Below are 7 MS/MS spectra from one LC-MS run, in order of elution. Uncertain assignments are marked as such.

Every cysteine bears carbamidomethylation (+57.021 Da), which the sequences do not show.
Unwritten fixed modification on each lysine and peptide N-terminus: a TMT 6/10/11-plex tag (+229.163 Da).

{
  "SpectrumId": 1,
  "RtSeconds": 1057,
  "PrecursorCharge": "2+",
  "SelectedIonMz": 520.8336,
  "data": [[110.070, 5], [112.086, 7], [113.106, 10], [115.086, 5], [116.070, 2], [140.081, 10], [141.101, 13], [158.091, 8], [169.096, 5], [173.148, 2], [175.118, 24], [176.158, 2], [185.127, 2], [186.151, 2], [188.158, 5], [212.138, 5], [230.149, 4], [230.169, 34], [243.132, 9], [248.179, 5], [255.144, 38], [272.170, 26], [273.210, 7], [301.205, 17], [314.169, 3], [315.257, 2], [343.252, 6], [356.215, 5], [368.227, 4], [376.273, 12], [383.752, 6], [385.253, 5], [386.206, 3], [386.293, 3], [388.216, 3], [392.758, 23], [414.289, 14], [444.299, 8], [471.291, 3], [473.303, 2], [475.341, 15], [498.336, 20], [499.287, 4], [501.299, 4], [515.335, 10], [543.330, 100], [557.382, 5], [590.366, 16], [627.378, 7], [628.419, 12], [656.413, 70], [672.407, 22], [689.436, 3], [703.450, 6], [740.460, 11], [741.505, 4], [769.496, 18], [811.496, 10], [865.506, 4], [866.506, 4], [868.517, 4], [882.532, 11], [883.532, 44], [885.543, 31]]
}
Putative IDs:
1) ALEIIPR	0.90
What each peak is: 112.086 immonium R-NH3 | 158.091 y1-NH3+ | 175.118 y1+ | 230.169 tag ion | 243.132 internal LE | 255.144 y2-NH3+ | 272.170 y2+ | 273.210 a1+ | 301.205 b1+ | 356.215 internal LEI | 368.227 y3-NH3+ | 385.253 y3+ | 386.293 a2+ | 414.289 b2+ | 498.336 y4+ | 515.335 a3+ | 543.330 b3+ | 627.378 y5+ | 628.419 a4+ | 656.413 b4+ | 740.460 y6+ | 741.505 a5+ | 769.496 b5+

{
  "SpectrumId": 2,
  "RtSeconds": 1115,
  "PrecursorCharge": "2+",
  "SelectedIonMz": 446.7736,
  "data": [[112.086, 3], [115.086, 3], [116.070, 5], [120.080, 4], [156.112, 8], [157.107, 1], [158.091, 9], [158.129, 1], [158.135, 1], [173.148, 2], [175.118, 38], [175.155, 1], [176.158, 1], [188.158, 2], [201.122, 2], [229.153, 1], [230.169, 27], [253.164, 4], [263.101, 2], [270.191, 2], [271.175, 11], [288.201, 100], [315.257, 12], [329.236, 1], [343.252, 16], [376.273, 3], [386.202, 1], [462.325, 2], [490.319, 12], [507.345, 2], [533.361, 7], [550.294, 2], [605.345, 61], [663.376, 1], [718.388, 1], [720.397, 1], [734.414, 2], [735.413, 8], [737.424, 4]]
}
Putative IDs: unknown

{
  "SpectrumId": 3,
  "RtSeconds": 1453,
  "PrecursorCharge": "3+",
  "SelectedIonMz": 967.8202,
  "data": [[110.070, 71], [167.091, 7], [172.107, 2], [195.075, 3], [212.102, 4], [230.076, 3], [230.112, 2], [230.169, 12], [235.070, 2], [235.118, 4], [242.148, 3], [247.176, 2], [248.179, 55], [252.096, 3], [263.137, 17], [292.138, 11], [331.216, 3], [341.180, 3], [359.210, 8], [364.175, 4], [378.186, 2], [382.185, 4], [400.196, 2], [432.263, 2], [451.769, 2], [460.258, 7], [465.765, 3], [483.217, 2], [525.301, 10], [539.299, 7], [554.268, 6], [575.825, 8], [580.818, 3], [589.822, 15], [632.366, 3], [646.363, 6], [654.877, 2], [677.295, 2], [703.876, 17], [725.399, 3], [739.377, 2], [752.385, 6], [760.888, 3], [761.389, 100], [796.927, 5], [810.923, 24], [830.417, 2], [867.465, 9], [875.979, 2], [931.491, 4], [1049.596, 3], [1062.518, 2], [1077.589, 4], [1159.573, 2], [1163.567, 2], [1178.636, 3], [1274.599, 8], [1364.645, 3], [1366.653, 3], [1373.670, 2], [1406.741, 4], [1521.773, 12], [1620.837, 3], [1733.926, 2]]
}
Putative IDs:
1) ATVDTYCRHNYEIFDRFLVPR	0.45
What each peak is: 110.070 immonium H | 451.769 y7++ | 525.301 y8++ | 646.363 y10++ | 931.491 y14++ | 1049.596 y8+

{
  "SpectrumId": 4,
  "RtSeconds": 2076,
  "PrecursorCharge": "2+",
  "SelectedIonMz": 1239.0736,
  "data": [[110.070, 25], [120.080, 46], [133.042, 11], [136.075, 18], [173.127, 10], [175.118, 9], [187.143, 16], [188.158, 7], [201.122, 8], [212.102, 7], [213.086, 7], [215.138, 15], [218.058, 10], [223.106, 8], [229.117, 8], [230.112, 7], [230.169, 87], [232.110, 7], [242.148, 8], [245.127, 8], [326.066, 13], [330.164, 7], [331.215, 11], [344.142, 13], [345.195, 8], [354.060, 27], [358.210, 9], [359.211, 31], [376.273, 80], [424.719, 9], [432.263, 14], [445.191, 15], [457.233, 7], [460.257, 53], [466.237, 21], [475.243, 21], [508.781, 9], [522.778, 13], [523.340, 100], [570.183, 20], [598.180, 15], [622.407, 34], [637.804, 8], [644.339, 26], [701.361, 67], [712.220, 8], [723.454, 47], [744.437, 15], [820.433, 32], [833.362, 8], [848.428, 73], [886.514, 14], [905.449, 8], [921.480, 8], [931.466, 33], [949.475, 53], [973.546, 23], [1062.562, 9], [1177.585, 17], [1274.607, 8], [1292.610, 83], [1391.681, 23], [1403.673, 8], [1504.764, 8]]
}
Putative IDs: no reliable match

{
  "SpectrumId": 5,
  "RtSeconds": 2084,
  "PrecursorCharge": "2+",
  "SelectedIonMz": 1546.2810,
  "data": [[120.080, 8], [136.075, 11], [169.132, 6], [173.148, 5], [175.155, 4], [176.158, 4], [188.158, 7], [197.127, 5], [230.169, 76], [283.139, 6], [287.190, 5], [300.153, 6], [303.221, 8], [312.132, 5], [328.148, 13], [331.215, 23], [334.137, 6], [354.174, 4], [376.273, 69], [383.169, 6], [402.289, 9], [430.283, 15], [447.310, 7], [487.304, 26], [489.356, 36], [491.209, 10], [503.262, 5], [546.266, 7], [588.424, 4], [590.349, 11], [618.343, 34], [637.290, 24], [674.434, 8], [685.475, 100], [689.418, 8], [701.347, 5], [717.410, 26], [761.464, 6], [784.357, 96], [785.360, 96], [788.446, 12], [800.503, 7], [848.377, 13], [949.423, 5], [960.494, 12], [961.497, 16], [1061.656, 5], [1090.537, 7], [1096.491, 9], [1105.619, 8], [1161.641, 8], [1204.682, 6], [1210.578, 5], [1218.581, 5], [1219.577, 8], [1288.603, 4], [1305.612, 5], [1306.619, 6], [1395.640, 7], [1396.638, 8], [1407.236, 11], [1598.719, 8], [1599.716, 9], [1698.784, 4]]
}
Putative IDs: no reliable match

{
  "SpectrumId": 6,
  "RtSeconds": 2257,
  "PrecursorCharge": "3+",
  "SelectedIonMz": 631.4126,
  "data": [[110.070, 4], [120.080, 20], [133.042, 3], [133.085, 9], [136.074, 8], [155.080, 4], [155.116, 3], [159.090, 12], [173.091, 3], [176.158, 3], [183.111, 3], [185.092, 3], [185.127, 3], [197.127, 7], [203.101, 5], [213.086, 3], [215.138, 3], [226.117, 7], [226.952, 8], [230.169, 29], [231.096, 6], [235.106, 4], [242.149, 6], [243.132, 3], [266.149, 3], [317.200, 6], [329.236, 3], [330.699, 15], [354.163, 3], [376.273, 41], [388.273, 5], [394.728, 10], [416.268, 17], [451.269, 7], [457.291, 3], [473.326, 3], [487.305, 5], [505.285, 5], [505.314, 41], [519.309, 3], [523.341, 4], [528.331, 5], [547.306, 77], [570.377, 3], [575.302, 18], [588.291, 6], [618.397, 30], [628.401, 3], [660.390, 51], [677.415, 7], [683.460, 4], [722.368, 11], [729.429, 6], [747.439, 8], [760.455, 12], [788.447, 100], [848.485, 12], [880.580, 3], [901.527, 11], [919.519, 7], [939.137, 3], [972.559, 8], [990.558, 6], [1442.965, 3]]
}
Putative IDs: no peptide assigned

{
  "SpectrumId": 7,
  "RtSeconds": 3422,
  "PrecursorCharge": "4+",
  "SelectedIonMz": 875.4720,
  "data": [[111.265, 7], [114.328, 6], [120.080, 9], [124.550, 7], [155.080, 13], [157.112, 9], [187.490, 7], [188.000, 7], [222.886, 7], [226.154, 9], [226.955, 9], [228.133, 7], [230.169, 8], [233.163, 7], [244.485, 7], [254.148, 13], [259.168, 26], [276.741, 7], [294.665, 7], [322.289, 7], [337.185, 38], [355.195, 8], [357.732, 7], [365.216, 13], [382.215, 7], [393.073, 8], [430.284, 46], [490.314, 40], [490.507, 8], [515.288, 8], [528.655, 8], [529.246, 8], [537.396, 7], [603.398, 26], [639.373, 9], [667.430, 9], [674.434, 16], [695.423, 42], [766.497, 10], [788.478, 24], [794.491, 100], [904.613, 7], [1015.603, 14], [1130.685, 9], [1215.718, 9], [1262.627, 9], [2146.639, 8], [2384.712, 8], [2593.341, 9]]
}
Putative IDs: unassigned

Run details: The protease used was trypsin. Fragment ions were generated by HCD.